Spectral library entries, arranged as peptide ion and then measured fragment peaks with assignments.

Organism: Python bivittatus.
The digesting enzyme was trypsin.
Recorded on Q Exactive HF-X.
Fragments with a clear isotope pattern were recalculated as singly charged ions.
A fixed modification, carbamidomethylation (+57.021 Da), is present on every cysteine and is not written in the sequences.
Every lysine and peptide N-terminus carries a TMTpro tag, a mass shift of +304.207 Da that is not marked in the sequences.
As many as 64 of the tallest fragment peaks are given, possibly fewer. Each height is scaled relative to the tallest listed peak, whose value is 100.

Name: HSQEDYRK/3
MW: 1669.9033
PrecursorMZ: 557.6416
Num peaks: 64
110.072 9 immonium H
136.076 5 immonium Y
175.119 5
210.442 3
210.450 10
230.170 11
232.177 2
233.180 6
303.145 3
305.214 15 intact tag
323.225 5
329.184 2 b3²⁺
329.957 2
331.952 3
338.182 14
355.161 5
377.232 3 y3-NH3²⁺
388.288 7
414.279 4 a1
442.273 12 b1
443.258 2 y4²⁺
451.221 6 b5²⁺
451.320 11 y1
529.305 4 b2
548.807 6
590.394 3 y2-NH3
596.806 2
609.348 7
610.349 15
610.802 2 b7²⁺
613.359 13
615.328 3 y7²⁺
615.366 14
683.854 2
712.368 2
719.873 3
770.484 75 y3
786.405 3 b4
885.511 2 y4
901.433 37 b5
1078.474 3
1081.486 5
1229.650 7 y7
1238.608 16
1278.596 3
1287.623 2
1331.610 8
1339.634 2
1343.645 6
1348.638 16
1350.638 33
1354.656 4
1356.658 15
1358.664 10
1360.673 24
1362.679 8
1363.665 3
1379.632 3
1389.670 3
1492.750 9
1497.766 7
1509.771 38
1514.787 100
1670.910 50 precursor
Est. probability: 0.99

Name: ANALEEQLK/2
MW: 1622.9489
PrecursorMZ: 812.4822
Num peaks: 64
110.072 3
175.119 2
179.170 3
210.723 2
230.170 8
232.177 2
233.180 12
305.214 10 intact tag
323.225 3
348.257 5 a1
355.161 3
376.251 18 b1
388.288 3
420.241 2
451.320 23 y1
476.316 2
504.310 13
564.404 11 y2
574.341 1
577.363 2
587.348 2
605.358 12
662.380 5
670.383 1
675.436 2 y3-NH3
678.410 4
686.386 2
688.395 7
692.463 8 y3
706.406 26
757.421 11
780.463 1
803.480 2 precursor-H2O²⁺
821.505 2 y4
858.467 1
904.508 1 a6
918.558 46
932.501 7 b6
949.527 1
959.517 1
1019.606 8
1032.567 1 a7
1060.559 8 b7
1109.061 2
1120.654 6
1145.651 1 a8
1173.645 7 b8
1231.688 3 y8-NH3
1248.713 5 y8
1301.694 1
1319.749 3
1391.783 4
1394.795 2
1418.793 3
1444.811 2
1445.799 10
1462.820 80
1468.842 6
1509.938 5
1526.937 1
1579.932 2
1606.935 5
1623.958 100 precursor
1954.006 2
Est. probability: 0.98

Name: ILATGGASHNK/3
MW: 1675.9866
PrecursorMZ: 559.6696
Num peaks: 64
110.072 100 immonium H
112.087 3
120.081 4
136.076 8
155.082 6
175.119 15
179.093 4
197.103 6 int SH-CO
207.088 3 int SH-H2O
216.098 4 int TGG
225.098 9 int SH
230.170 17
232.177 4
233.181 7
252.109 6 int HN
305.215 27 intact tag
312.178 20
323.225 20
343.232 7
388.288 16
390.304 9 a1
418.299 33 b1
440.283 3
451.320 38 y1
468.278 42
531.383 22 b2
547.817 4 b9-H2O²⁺
548.337 6 y2-NH3
565.330 10
565.363 61 y2
602.420 24 b3
702.421 39 y3
703.467 10 b4
742.478 15 b5-H2O
760.489 6 b5
789.453 18 y4
817.511 32 b6
860.552 6 a7
888.549 20 b7
917.514 3 y6
947.583 4 a8
957.570 9 b8-H2O
974.533 10 y7
975.582 22 b8
1075.582 10 y8
1084.643 7
1117.652 6
1146.618 10 y9
1227.666 6
1244.691 4
1259.700 10 y10
1357.712 5
1366.754 7
1395.848 3
1498.832 6
1503.852 5
1515.855 13
1518.867 21
1521.873 17
1626.854 10
1658.974 6
1676.994 37 precursor
1723.900 4
1938.019 5
Est. probability: 0.99

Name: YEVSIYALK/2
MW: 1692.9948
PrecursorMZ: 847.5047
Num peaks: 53
120.081 1
136.076 3 immonium Y
173.150 1
178.167 1
179.170 3
230.170 15
232.177 4
233.180 9
248.194 1
305.214 14 intact tag
323.225 2
388.288 4
435.224 1 int SIYA
440.283 8 a1
451.320 42 y1
468.278 21 b1
564.404 25 y2
569.324 5 a2
597.320 35 b2
635.441 25 y3
638.369 1
643.387 1
668.393 7 a3
695.388 1
696.389 29 b3
755.426 1 a4
765.410 8 b4-H2O
783.421 34 b4
798.505 31 y4
837.485 1
850.500 1
868.511 7 a5
878.495 15 b5-H2O
896.505 24 b5
911.589 9 y5
998.621 18 y6
1031.572 5 a6
1059.568 29 b6
1097.691 8 y7
1130.606 32 b7
1208.724 1 y8-H2O
1226.733 7 y8
1243.691 13 b8
1300.695 1
1389.794 4
1461.828 3
1464.837 3
1515.848 3
1520.865 6
1532.865 42
1537.881 60
1675.991 4
1694.002 100 precursor
Est. probability: 0.99